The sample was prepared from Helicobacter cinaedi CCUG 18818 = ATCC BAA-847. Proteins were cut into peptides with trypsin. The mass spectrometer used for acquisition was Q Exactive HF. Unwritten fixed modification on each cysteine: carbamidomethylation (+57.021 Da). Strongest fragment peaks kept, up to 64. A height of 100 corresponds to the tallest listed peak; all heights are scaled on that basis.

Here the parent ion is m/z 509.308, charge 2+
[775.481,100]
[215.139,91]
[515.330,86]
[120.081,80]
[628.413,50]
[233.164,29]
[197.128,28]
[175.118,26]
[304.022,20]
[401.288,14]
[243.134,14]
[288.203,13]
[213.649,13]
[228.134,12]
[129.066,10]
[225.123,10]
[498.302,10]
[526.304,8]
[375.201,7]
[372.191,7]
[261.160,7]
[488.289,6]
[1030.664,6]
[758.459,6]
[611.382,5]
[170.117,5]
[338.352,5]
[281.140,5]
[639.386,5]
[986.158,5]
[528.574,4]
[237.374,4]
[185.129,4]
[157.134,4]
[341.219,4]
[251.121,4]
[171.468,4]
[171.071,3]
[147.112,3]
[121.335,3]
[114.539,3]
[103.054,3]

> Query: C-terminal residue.
Residue: arginine (R).

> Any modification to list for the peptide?
No.

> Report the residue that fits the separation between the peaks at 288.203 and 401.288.
The gap comes to 113.085. The residue that fits is leucine or isoleucine (L/I), residue mass 113.084.

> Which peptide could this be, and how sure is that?
EIFINLIR (firm, 99%)

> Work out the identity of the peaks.
y1 at 175.118, y2 at 288.203, y3 at 401.288, y4 at 515.330, y5 at 628.413, y6 at 775.481, b2 at 243.134, y4-NH3 at 498.302, y5-NH3 at 611.382, y6-NH3 at 758.459, b2-H2O at 225.123, b3-H2O at 372.191, a2 at 215.139, int. IN at 228.134, int. IF-CO at 233.164, int. IF at 261.160, int. INL at 341.219, int. FIN at 375.201, int. IFIN at 488.289, immonium F at 120.081

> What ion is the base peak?
The ion y6 accounts for m/z 775.481: the last 6 residues (FINLIR), charge 1+.

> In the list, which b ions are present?
b2.

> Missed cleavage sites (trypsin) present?
Count: 0.

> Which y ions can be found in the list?
y1, y2, y3, y4, y5 and y6.